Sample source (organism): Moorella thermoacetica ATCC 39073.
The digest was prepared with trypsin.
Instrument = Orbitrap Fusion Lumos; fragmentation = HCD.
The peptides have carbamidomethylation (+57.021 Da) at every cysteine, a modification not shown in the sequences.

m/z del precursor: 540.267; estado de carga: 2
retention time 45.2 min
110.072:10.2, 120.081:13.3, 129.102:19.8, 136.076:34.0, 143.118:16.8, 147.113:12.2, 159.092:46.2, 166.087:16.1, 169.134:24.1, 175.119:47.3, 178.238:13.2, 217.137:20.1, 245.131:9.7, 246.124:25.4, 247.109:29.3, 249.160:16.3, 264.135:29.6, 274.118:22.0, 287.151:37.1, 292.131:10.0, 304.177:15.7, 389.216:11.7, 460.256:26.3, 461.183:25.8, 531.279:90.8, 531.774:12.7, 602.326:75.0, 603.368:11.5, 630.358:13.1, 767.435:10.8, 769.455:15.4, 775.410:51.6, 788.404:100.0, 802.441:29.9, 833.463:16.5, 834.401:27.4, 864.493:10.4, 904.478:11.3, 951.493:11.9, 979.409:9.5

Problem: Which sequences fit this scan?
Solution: QYWAAAVDR
Chance of being right: 0.99
Runners-up: -

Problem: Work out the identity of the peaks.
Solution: 136.08 -> Imm-Y; 159.09 -> Imm-W; 175.12 -> y1; 264.14 -> a2; 274.12 -> b2-H2O; 292.13 -> b2; 389.22 -> y3; 460.26 -> y4; 461.18 -> b3-NH3; 531.28 -> y5; 602.33 -> y6; 788.40 -> y7

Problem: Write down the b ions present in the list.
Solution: b2.

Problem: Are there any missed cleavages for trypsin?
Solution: Missed sites: 0.

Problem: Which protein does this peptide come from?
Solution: 2-hydroxyglutaryl-CoA dehydratase, D-component (Moth_1007, Q2RJR7), residues 277 to 285; it is shared, with other genes numbering 2.